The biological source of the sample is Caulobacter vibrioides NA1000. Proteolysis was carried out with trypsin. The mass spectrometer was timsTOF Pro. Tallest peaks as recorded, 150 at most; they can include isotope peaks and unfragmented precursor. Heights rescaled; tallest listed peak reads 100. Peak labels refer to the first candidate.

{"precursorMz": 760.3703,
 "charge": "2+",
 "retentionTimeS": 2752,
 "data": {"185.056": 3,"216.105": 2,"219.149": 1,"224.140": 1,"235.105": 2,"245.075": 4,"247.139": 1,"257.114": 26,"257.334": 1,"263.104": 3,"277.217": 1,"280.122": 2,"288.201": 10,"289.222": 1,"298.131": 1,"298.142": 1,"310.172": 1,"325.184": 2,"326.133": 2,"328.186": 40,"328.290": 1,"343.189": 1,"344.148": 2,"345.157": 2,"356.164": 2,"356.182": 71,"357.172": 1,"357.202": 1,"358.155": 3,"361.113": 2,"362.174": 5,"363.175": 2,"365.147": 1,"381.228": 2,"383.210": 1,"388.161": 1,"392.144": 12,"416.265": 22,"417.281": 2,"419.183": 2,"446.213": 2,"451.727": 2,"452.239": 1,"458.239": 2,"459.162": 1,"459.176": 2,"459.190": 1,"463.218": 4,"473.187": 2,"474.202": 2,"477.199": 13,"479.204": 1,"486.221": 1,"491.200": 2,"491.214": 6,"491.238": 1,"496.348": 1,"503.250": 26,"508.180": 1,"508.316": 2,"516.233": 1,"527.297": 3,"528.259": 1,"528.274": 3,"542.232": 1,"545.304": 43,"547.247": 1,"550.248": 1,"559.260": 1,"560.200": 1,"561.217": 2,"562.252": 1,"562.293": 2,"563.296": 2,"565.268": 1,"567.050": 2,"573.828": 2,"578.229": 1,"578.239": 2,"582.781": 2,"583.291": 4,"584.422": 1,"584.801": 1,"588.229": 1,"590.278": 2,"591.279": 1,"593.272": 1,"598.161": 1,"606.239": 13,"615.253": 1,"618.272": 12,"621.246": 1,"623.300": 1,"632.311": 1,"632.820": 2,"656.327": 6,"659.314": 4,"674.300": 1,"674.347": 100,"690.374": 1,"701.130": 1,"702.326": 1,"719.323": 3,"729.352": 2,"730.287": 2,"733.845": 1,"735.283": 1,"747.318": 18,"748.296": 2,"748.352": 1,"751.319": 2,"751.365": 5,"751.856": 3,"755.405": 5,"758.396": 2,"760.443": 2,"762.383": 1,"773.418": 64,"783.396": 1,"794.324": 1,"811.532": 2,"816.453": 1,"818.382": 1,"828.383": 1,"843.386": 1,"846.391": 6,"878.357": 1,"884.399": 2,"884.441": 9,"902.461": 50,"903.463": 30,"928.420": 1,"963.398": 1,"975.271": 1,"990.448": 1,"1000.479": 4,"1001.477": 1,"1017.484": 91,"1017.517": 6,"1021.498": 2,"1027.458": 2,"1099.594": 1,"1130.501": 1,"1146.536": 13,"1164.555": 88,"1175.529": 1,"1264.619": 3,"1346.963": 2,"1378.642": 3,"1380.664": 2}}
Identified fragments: 245.075 = internal-DE; 257.114 = b2; 263.104 = internal-FD; 288.201 = y2; 326.133 = internal-DEV-H2O; 328.186 = a3; 344.148 = internal-DEV; 356.182 = b3; 362.174 = internal-DVF; 363.175 = internal-DVF isotope; 392.144 = internal-FDE; 416.265 = y3; 451.727 = y7(2+); 473.187 = internal-DEVE; 477.199 = internal-DVFD; 486.221 = internal-VEEQ; 491.214 = internal-VFDE; 503.250 = b4; 527.297 = y4-H2O; 528.274 = y4-NH3; 545.304 = y4; 582.781 = y9(2+); 590.278 = a5; 591.279 = a5 isotope; 618.272 = b5; 623.300 = y10-H2O(2+); 632.311 = y10(2+); 656.327 = y5-H2O; 674.347 = y5; 719.323 = a6; 747.318 = b6; 751.365 = precursor-H2O(2+); 751.856 = precursor-NH3(2+); 755.405 = y6-H2O; 773.418 = y6; 828.383 = b7-H2O; 846.391 = b7; 884.441 = y7-H2O; 902.461 = y7; 903.463 = y7 isotope; 1017.484 = y8; 1146.536 = y9-H2O; 1164.555 = y9; 1378.642 = y11
Call: [Acetyl]-VDVFDEVEEQLR, probability 99%
Mods: acetylation on the N-terminus
Calculated monoisotopic mass: 1518.7202 Da
Error: +3.8 ppm
Explained intensity: 82%
Protein: Conserved hypothetical membrane protein (CCNA_01724, A0A0H3C8N5)
Residues: 2-13
Precursor neutral mass: 1518.726 Da
Order not fixed by the main ion series: L11-R12